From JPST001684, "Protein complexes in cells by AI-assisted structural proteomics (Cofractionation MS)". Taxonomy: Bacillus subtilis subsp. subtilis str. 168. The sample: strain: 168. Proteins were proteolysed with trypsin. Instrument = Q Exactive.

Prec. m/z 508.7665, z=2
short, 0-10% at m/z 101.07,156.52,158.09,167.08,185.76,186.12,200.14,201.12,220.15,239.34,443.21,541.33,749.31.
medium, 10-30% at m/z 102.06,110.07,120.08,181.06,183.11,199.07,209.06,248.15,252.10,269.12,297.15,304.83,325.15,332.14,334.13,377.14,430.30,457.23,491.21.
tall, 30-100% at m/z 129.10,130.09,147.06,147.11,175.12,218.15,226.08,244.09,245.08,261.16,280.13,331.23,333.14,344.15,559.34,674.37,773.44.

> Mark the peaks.
102.06 a1, 129.10 y1-18, 130.09 y1-17, 147.11 y1, 200.14 y2-18, 201.12 y2-17, 218.15 y2, 226.08 b2-18, 244.09 b2, 245.08 internal DE, 325.15 b3-18, 331.23 y3, 344.15 internal VDE, 430.30 y4, 443.21 internal VDEV, 541.33 y5-18, 559.34 y5, 674.37 y6, 773.44 y7

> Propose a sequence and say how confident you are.
1. ENVDEVIAK	confident

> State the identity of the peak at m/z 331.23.
The peak at m/z 331.23 comes from y3, that is, the last 3 residues (IAK), charge 1+.

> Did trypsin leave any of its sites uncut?
Count: 0.